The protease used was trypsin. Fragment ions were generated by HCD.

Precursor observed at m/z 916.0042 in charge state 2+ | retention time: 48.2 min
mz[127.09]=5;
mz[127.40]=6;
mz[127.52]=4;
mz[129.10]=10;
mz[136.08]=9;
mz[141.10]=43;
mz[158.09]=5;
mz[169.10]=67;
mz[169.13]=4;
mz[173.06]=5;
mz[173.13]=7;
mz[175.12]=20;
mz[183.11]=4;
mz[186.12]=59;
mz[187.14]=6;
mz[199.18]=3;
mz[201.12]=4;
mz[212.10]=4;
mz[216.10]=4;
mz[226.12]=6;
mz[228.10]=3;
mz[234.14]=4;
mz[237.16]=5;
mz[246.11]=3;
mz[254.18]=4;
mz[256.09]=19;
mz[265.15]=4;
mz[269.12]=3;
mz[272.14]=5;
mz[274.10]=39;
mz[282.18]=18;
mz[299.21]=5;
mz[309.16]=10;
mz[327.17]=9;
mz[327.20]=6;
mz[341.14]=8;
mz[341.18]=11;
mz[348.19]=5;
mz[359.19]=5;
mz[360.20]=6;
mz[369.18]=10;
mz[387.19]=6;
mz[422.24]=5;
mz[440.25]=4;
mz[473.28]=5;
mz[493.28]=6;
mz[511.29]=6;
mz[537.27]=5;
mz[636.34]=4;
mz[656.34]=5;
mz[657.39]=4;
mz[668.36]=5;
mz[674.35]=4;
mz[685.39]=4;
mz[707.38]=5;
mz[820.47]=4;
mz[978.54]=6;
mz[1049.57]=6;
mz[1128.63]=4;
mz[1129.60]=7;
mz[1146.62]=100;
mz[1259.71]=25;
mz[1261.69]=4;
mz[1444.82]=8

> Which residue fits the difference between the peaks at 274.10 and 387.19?
Between the peaks lies a gap of 113.09, matching leucine or isoleucine (L/I), for which the residue mass is 113.08.

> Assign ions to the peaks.
175.12 -> y1 +R, 360.20 -> y3 +AN, 473.28 -> y4 +L, 636.34 -> y5 +Y, 707.38 -> y6 +A, 820.47 -> y7 +I, 978.54 -> y9 +GT, 1049.57 -> y10 +A, 1146.62 -> y11 +P, 1259.71 -> y12 +L, 1444.82 -> y13 +K(cam), 173.06 -> b2 +GD, 274.10 -> b3 +T, 387.19 -> b4 +I, 685.39 -> b6 +K(cam)L, 158.09 -> y1-NH3, 272.14 -> y2-NH3, 1129.60 -> y11-NH3, 256.09 -> b3-H2O, 369.18 -> b4-H2O, 668.36 -> b6-NH3, 246.11 -> a3, 359.19 -> a4, 657.39 -> a6, 141.10 -> int. PA-CO, 169.10 -> int. PA, 226.12 -> int. PAG, 282.18 -> int. LPA, 299.21 -> int. IK(cam), 327.17 -> int. PAGT, 348.19 -> int. IAY, 440.25 -> int. PAGTI, 511.29 -> int. PAGTIA, 136.08 -> imm Y

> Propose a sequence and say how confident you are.
GDTIK(cam)LPAGTIAYLANR 90%

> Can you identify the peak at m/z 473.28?
Peak at m/z 473.28, assigned y4: the last 4 residues (LANR), charge 1+.

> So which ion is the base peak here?
At m/z 1146.62 the ion is y11, which denotes the last 11 residues (PAGTIAYLANR), charge 1+.